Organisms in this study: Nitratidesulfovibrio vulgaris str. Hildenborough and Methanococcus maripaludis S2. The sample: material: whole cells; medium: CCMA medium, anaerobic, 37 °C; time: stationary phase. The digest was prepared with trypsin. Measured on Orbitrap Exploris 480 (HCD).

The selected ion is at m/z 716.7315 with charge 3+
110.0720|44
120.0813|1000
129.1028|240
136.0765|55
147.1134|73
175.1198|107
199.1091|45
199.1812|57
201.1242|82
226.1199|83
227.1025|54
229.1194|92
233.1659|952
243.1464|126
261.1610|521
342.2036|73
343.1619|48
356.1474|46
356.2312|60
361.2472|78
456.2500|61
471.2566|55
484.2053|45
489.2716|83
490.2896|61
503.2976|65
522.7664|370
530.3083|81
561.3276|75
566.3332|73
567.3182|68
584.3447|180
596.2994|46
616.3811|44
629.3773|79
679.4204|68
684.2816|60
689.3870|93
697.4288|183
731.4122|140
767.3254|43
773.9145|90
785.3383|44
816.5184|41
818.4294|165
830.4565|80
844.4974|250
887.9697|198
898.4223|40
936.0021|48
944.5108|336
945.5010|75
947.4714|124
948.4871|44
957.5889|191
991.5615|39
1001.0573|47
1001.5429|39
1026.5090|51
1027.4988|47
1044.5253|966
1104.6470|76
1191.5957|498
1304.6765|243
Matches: {"FLIDINKLFPEEQAETLK": 0.50, "FLIDINKLFPEEQAETIK": 0.50}
Leucine and isoleucine cannot be told apart here.
Annotation under the best match: 120.0813 [immonium F]; 129.1028 [y1-H2O]; 147.1134 [y1]; 199.1091 [internal-PE-CO]; 201.1242 [internal-ID-CO]; 227.1025 [internal-PE]; 229.1194 [internal-ID]; 233.1659 [a2]; 243.1464 [internal-NK]; 261.1610 [b2]; 342.2036 [internal-LID]; 343.1619 [internal-DIN]; 356.1474 [internal-PEE]; 356.2312 [b3-H2O]; 361.2472 [y3]; 456.2500 [internal-IDIN]; 471.2566 [internal-DINK]; 484.2053 [internal-PEEQ]; 489.2716 [b4]; 490.2896 [y4]; 503.2976 [internal-NKLF]; 522.7664 [y9^2]; 561.3276 [y5]; 584.3447 [b5-H2O]; 596.2994 [y10^2]; 689.3870 [y6]; 773.9145 [y13^2]; 818.4294 [y7]; 830.4565 [y14^2]; 844.4974 [b7]; 887.9697 [y15^2]; 936.0021 [y16-NH3^2]; 944.5108 [y16^2]; 947.4714 [y8]; 957.5889 [b8]; 1001.0573 [y17^2]; 1001.5429 [b17^2]; 1026.5090 [y9-H2O]; 1027.4988 [y9-NH3]; 1044.5253 [y9]; 1104.6470 [b9]; 1191.5957 [y10]; 1304.6765 [y11]